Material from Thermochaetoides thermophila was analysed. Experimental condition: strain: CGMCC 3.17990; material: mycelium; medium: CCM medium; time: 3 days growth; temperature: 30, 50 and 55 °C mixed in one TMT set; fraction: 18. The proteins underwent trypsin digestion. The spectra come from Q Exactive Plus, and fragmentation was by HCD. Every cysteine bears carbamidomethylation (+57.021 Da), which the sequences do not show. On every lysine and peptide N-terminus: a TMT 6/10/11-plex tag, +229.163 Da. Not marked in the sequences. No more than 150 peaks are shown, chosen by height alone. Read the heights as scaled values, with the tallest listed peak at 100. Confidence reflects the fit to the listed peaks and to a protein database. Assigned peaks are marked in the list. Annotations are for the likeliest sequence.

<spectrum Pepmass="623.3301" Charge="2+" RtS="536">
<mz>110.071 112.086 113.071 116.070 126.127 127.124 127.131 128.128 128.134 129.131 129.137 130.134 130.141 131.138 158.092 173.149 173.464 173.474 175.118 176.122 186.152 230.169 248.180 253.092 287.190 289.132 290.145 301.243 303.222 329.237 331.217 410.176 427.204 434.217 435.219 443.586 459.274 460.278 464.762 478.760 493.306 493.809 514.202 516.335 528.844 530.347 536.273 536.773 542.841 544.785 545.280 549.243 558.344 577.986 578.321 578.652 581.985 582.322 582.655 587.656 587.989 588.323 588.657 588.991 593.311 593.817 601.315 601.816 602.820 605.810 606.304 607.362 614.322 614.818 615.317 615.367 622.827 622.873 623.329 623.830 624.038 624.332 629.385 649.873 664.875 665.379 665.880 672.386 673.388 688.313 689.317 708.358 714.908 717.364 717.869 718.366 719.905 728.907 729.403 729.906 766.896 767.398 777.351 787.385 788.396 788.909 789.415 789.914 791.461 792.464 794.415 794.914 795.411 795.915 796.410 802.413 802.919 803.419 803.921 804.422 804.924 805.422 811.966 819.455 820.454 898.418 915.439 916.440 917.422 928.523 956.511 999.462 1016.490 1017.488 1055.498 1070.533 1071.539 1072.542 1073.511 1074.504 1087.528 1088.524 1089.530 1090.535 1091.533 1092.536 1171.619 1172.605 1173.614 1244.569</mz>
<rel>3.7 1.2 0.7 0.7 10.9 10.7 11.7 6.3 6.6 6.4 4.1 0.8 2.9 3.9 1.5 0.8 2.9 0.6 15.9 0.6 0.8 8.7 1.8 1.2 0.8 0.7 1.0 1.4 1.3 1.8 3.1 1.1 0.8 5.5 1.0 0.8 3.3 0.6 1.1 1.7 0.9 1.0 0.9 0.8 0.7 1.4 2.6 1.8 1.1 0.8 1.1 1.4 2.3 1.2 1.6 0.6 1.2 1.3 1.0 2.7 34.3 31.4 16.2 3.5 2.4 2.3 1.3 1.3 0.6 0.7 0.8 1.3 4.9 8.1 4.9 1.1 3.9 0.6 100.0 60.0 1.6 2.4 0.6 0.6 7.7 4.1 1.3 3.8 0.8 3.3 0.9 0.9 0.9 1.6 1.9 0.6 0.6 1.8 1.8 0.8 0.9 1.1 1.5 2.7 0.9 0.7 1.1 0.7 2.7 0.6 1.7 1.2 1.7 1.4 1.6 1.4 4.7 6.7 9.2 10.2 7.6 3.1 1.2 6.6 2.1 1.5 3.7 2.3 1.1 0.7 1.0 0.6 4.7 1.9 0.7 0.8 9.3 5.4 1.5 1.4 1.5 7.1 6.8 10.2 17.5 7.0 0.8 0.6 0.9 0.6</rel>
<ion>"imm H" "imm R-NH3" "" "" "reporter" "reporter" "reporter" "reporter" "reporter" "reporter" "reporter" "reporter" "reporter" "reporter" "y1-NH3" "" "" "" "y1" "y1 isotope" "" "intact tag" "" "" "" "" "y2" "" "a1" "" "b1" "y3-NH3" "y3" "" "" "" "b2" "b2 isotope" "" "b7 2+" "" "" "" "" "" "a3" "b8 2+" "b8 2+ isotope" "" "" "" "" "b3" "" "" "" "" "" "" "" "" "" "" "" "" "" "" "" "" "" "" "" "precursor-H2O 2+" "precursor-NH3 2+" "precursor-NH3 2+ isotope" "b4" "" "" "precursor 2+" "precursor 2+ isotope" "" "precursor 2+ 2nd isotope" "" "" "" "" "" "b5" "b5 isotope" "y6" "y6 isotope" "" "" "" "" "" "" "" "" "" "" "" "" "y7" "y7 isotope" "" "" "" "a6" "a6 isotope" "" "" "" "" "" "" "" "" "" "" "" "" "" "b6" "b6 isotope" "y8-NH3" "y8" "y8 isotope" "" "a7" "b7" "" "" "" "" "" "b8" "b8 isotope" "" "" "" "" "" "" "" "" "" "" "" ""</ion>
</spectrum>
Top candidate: TQVGGFHDR (99%)
Mods: only the fixed ones
Elemental formula: C51[13C]4H85N16[15N]O16
Calculated monoisotopic mass: 1244.6465 Da
Precursor mass error: -0.7 ppm
Explained intensity: 54%
Bonds covered: 8 of 8
From protein: K Homology domain-containing protein (CTHT_0025510, G0S5Z9)
Protein's organism: Chaetomium thermophilum
Measured neutral mass: 1244.646 Da
Stretches of unproven order: none